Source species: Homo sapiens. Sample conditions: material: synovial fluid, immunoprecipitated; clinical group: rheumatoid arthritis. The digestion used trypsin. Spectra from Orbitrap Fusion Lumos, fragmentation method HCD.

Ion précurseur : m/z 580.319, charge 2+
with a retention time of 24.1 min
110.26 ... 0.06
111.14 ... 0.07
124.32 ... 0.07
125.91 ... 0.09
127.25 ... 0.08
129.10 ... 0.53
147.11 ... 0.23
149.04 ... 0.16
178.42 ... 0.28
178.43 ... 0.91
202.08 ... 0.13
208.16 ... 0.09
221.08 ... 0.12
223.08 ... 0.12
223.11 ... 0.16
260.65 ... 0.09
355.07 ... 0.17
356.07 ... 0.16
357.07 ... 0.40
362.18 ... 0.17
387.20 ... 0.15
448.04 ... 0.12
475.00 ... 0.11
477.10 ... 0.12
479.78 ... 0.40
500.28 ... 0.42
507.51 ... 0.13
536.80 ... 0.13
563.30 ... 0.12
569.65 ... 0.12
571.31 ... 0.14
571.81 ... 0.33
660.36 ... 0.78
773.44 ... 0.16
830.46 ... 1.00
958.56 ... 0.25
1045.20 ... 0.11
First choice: SNKGLPSSIEK (99%)
Calculated monoisotopic mass: 1158.6245 Da; Matched intensity: 55%; Source protein: Immunoglobulin heavy constant gamma 4 (IGHG4, P01861); Residues: 204-214; Protein's organism: Homo sapiens; Measured neutral mass: 1158.623 Da
Fragment matches: {"y1-18": 129.10, "y1": 147.11, "b2": 202.08, "b4": 387.20, "y9^2+": 479.78, "b5": 500.28, "y10^2+": 536.80, "y5": 563.30, "precursor-18^2+": 571.31, "precursor-17^2+": 571.81, "y6": 660.36, "y7": 773.44, "y8": 830.46, "y9": 958.56}